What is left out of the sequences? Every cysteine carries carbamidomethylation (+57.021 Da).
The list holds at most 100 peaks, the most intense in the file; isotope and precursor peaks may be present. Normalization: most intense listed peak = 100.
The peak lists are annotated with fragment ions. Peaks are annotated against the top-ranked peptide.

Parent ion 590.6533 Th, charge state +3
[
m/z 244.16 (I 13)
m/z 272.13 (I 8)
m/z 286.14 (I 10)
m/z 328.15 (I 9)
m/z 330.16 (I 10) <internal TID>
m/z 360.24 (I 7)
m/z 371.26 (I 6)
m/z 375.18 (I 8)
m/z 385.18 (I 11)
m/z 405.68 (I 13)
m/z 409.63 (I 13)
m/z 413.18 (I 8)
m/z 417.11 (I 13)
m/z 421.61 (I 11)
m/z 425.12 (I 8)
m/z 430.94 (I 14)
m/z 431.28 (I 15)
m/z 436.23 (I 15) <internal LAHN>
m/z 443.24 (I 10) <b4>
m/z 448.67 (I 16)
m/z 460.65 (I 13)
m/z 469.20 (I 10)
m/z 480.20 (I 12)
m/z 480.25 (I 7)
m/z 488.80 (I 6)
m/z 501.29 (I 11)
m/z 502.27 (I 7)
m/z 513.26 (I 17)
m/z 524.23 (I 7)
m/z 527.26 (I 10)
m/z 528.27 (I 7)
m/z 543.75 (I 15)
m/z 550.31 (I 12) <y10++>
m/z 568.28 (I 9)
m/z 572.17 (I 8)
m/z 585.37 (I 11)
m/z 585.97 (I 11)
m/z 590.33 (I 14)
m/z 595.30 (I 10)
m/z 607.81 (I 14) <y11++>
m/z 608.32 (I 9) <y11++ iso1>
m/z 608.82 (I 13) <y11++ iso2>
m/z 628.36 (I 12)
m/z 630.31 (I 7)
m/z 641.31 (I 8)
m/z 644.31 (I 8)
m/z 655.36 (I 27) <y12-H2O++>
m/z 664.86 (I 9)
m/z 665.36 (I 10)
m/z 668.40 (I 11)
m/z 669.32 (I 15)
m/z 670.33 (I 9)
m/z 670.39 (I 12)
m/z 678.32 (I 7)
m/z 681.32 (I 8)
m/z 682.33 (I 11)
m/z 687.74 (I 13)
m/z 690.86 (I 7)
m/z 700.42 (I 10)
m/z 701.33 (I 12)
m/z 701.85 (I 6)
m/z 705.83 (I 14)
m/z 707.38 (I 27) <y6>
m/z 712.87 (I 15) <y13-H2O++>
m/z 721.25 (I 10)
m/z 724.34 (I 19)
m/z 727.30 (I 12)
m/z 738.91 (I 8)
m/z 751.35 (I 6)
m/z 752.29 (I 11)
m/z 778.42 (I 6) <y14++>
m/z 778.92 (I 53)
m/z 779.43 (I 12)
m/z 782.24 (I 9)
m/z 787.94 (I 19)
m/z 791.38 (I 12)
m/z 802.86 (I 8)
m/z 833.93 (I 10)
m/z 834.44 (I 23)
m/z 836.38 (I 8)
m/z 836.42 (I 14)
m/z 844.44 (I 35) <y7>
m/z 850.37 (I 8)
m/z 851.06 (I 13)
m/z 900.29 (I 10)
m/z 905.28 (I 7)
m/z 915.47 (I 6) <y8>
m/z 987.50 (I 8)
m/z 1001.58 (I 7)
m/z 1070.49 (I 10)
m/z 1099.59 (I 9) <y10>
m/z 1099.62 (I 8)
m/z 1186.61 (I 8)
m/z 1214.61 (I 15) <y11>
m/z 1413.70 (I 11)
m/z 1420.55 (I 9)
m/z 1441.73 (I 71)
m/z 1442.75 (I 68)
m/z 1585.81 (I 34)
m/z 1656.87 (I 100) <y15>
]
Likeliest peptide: ITIDLDALAHNYAALR, 0.99
Monoisotopic mass: 1768.9472 Da; Mass error: -5.1 ppm; Backbone bonds with an ion: 8 of 15; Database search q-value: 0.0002; Measured neutral mass: 1768.938 Da; Stretches of unproven order: I3-D4, A7-L8, N11-R16

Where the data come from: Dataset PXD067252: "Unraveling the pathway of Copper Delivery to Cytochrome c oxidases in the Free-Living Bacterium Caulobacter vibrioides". Sample origin: Caulobacter vibrioides NA1000. Sample details: strain: NA1000; material: whole cells. Digestion was done with trypsin. The mass spectrometer was timsTOF Pro.